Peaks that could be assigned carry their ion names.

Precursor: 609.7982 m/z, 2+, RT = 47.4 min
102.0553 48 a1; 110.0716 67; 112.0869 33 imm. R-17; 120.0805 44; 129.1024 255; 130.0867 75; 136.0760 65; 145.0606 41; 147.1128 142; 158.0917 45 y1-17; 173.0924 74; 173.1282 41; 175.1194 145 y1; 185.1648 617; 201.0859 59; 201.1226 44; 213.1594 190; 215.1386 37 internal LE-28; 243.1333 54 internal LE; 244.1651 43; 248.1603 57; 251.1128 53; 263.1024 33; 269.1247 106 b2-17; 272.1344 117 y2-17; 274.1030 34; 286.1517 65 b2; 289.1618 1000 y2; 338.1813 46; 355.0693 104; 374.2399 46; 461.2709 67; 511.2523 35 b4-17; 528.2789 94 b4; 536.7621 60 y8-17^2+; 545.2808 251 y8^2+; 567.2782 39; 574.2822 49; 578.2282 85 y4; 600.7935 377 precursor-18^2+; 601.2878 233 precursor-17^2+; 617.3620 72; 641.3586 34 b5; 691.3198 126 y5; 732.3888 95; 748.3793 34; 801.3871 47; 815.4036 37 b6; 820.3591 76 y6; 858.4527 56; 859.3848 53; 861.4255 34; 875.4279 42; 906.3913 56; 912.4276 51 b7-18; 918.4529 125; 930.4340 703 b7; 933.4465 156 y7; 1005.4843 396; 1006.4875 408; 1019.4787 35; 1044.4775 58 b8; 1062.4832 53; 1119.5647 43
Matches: {"ERLELC(pam)DNR": 0.90}
Calculated monoisotopic mass: 1217.5823 Da; Intensity explained: 51%; Bonds covered: 8 of 8; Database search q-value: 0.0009; Source protein: Cytochrome b-c1 complex subunit 6, mitochondrial (Uqcrh, P99028); Species: Mus musculus

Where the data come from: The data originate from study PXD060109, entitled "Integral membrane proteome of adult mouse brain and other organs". Biological source: Mus musculus. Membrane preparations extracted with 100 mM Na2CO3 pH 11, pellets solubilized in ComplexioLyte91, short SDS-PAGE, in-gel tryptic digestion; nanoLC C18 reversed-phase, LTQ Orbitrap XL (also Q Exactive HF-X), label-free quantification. Proteins were digested with trypsin.